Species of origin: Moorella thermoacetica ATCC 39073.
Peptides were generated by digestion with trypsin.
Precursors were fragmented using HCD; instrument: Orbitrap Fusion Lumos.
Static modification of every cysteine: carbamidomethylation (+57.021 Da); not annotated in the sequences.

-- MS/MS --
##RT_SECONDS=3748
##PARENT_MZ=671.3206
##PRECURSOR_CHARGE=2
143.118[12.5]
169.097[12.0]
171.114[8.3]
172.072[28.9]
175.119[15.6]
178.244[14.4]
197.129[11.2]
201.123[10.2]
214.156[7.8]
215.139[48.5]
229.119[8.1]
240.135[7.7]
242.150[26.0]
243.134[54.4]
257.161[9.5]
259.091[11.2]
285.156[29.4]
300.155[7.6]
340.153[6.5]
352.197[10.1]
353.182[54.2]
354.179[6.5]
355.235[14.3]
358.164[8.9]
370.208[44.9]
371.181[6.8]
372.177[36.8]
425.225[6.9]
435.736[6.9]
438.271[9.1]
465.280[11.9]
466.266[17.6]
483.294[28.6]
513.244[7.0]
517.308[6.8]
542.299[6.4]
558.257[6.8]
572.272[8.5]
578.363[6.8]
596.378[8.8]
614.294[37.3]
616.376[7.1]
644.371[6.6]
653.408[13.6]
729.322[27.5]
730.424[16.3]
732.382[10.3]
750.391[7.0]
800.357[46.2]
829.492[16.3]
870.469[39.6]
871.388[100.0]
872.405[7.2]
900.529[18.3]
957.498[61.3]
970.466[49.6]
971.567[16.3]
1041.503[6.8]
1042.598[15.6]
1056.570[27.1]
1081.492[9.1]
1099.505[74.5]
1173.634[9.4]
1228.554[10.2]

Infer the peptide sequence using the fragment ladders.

The precursor ion at m/z 671.3206 carries charge 2+, so its neutral mass is 1340.627 Da.

The y series is read from the C-terminus and starts from water plus a proton (19.018):
y1 175.119: +156.101 = R
y? 614.294: +439.175 = a gap that this step does not resolve
y? 729.322: +115.028 = D
y? 800.357: +71.035 = A
y? 871.388: +71.031 = A
y? 970.466: +99.078 = V
y? 1099.505: +129.039 = E
y? 1228.554: +129.049 = E
Subtracting the last y ion from MH+: 113.08 = L/I

The b ladder begins at 1.007 (a proton) and is read from the N-terminus:
b2 243.134: +242.127 = a gap consistent with E + L/I, or K + N
b3 372.177: +129.043 = E

These steps get as far as LEEVAAD[439.175]R, leaving the gaps open. Mass does not tell L from I, so L stands for either.

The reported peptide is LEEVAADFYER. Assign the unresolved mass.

439.175: FYE, 439.174 by calculation
Peptide mass: 1340.625 Da (calculated).

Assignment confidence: 99%
Fragment assignments: 871.388 y7, 1099.505 y9, 243.134 b2, 970.466 y8, 215.139 a2, 800.357 y6, 614.294 y4, 372.177 b3, 729.322 y5, 242.150 int VAA, 175.119 y1, 1228.554 y10, 1081.492 y9-18, 300.155 int EVA
Another precursor seems to contribute: GNIVSPEEIINR, 2+, precursor 670.86. Ions: 172.072 b2, 285.156 b3, 644.371 y5, 870.469 y7, 957.498 y8, 1056.570 y9